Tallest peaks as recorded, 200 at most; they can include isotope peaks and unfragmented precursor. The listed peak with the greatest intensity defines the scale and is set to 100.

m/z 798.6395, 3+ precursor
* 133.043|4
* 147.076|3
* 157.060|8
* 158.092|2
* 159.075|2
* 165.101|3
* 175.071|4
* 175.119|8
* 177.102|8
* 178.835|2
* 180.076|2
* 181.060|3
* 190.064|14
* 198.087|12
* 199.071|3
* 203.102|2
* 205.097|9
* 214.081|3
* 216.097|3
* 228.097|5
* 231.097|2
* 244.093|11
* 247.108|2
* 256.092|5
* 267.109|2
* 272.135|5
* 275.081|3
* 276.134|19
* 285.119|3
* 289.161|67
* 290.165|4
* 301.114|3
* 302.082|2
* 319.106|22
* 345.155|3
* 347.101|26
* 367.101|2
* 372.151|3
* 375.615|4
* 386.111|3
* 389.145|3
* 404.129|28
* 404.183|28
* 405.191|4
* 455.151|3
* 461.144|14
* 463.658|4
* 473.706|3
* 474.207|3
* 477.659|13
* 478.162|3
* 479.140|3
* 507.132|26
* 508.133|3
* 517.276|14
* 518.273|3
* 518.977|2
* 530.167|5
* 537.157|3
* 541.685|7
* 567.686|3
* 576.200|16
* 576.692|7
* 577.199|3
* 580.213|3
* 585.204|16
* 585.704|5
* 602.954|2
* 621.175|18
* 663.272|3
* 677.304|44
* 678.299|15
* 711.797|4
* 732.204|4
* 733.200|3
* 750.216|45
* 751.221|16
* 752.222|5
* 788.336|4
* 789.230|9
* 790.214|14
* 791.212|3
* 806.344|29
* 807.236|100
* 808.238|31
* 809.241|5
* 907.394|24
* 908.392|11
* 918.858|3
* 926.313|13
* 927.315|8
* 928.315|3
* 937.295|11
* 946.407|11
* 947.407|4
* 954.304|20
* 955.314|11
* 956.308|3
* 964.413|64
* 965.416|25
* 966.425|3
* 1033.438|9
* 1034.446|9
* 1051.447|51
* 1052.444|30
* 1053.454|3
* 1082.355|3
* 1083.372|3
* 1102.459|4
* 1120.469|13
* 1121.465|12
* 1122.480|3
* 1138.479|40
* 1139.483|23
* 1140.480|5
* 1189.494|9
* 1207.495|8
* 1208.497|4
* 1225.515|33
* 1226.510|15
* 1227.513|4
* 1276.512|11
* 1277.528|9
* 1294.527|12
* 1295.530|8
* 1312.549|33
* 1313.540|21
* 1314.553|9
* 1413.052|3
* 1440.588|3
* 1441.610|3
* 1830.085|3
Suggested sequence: (+57.02)-C(+57.02)EC(+57.02)NEGFQSSSSGTEC(+57.02)LDNR [70%]
Observed mass: 2392.897 Da
Annotated peaks: 807.236 is b6 | 289.161 is y2 | 964.413 is y8 | 1051.447 is y9 | 750.216 is b5 | 677.304 is y5 | 1138.479 is y10 | 1312.549 is y12 | 1225.515 is y11 | 808.238 is b6 13C | 1052.444 is y9 13C | 806.344 is y6 | 404.183 is y3 | 507.132 is b3 | 347.101 is b2 | 965.416 is y8 13C | 907.394 is y7 | 1139.483 is y10 13C | 319.106 is a2 | 954.304 is b7 | 276.134 is int FQ | 621.175 is b4 | 751.221 is b5 13C | 1226.510 is y11 13C | 790.214 is b6-NH3 | 517.276 is y4 | 190.064 is a1 | 461.144 is int C(+57.02)NEG | 1120.469 is y10-H2O | 926.313 is a7 | 1121.465 is y10-H2O 13C | 198.087 is int QS-H2O | 1294.527 is y12-H2O | 908.392 is y7 13C | 955.314 is b7 13C | 244.093 is int NE | 946.407 is y8-H2O | 789.230 is b6-H2O | 1034.446 is y9-H2O 13C | 1033.438 is y9-H2O | 205.097 is int GF | 1207.495 is y11-H2O | 927.315 is a7 13C | 175.119 is y1 | 1295.530 is y12-H2O 13C | 157.060 is int SS-H2O | 177.102 is int GF-CO | 272.135 is y2-NH3 | 1140.480 is y10 13C2 | 809.241 is b6 13C2 | 752.222 is b5 13C2 | 1208.497 is y11-H2O 13C | 711.797 is y13-H2O++ | 788.336 is y6-H2O | 1227.513 is y11 13C2 | 290.165 is y2 13C | 175.071 is int SS | 732.204 is b5-H2O | 947.407 is y8-H2O 13C | 133.043 is Imm-C(cam) | 479.140 is a3 | 1440.588 is y13 | 966.425 is y8 13C2 | 301.114 is int NEG | 473.706 is y8-H2O++ | 147.076 is int SS-CO | 508.133 is b3 13C | 275.081 is int C(+57.02)N | 1053.454 is y9 13C2 | 216.097 is int QS | 1082.355 is b8 | 474.207 is y8-H2O++ 13C | 791.212 is b6-NH3 13C | 389.145 is int C(+57.02)LD | 928.315 is a7 13C2 | 231.097 is int TE | 158.092 is y1-NH3 | 203.102 is int TE-CO | 159.075 is int GT

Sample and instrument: Species sampled: Homo sapiens. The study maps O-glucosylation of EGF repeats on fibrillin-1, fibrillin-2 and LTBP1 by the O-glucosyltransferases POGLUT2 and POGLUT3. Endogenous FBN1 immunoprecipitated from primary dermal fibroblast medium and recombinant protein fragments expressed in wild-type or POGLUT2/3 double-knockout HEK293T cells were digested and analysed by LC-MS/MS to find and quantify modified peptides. Experimental condition: strain: HEK293T; material: recombinant protein purified from conditioned medium; genotype: wild type; protein: FBN2 C-terminal fragment. enzyme=trypsin. Peptides were fragmented with HCD and the spectra were recorded on Q Exactive.